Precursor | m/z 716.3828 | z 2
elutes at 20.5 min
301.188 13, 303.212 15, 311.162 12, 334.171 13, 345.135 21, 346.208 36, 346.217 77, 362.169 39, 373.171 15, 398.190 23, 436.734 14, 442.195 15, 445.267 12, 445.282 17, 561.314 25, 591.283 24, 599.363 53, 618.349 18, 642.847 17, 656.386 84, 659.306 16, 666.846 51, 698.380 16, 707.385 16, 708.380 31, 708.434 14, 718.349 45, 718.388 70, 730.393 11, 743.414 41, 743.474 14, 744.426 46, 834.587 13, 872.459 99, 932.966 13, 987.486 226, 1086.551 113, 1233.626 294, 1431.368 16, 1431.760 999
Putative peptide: VVFVDESGPAQKR
Confidence: firm
Formula: C63H102N18O20 | Calculated monoisotopic mass: 1430.7518 Da | Precursor error: -0.5 ppm | Share of listed intensity explained: 78% | Backbone bonds with an ion: 9 of 12 | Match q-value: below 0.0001 | Protein's organism: Brucella abortus | Precursor neutral mass: 1430.751 Da | Residues whose order the peaks leave open: P9-Q11, K12-R13
Ion assignments:
- 303.21: y2
- 346.21: b3
- 362.17: int(FVD)
- 436.73: y8(2+)
- 445.28: b4
- 599.36: y5
- 656.39: y6
- 666.85: y12(2+)
- 707.39: prec-18(2+)
- 743.41: y7
- 872.46: y8
- 987.49: y9
- 1086.55: y10
- 1233.63: y11
- 1431.76: prec

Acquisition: Material from Brucella abortus was analysed. The sample: material: cell lysate; extract: Strep-tag affinity pull-down of MpcA (MagStrep XT beads). The digestion used trypsin. Spectra from timsTOF Pro.